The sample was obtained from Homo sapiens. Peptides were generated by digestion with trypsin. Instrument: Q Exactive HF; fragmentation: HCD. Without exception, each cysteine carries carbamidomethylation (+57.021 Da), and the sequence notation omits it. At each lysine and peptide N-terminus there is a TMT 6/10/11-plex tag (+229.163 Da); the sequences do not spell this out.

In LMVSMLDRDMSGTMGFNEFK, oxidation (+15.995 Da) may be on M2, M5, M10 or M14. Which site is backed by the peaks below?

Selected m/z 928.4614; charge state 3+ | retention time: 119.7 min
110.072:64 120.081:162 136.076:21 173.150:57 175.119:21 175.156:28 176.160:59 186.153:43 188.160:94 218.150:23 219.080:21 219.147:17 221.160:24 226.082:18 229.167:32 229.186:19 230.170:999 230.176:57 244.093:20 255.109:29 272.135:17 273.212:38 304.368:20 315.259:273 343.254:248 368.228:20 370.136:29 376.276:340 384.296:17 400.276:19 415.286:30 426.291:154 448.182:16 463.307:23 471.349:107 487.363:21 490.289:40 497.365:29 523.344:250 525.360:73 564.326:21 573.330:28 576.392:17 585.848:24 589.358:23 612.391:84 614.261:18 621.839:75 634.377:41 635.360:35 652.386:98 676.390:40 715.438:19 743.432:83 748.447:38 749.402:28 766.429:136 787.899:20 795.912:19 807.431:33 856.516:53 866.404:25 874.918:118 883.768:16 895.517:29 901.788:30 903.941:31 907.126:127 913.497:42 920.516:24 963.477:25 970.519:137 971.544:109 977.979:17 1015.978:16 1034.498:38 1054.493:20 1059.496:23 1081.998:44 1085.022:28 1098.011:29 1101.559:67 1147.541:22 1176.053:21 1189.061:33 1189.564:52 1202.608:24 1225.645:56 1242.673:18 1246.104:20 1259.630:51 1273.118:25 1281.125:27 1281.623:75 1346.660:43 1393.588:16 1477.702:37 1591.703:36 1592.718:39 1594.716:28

M2 is the site: LM[Oxidation]VSMLDRDMSGTMGFNEFK. The assignment to M2 agrees with b2 at 490.289, b4 at 676.390 and y17 2+ at 1098.011, while the assignment to M5 does not. The observation of b2 at 490.289, b4 at 676.390 and y13 2+ at 874.918 is consistent with M2 and inconsistent with M10. A modification at M2 accounts for y13 2+ at 874.918, y7 at 1101.559 and y9 at 1259.630, whereas one at M14 does not.

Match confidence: secure, 99%
Annotated peaks: immonium F 120.08; whole tag 230.17; a1 315.26; b1 343.25; y1 376.28; b2-CH4SO 426.29; internal-GFNE 448.18; b2 490.29; y2 523.34; b3-CH4SO 525.36; b3 589.36; b4-CH4SO 612.39; y3-H2O 634.38; y3-NH3 635.36; y3 652.39; b4 676.39; b5-CH4SO 743.43; y4-NH3 749.40; y4 766.43; b5 807.43; b6-CH4SO 856.52; y13-NH3 2+ 866.40; y13 2+ 874.92; prec-CH4SO 3+ 907.13; y5 913.50; b6 920.52; y6 970.52; b7-CH4SO 971.54; y16 2+ 1054.49; y17 2+ 1098.01; y7 1101.56; y18 2+ 1147.54; y8 1202.61; b9-CH4SO 1242.67; y9 1259.63; y10 1346.66; y11 1477.70; y12 1592.72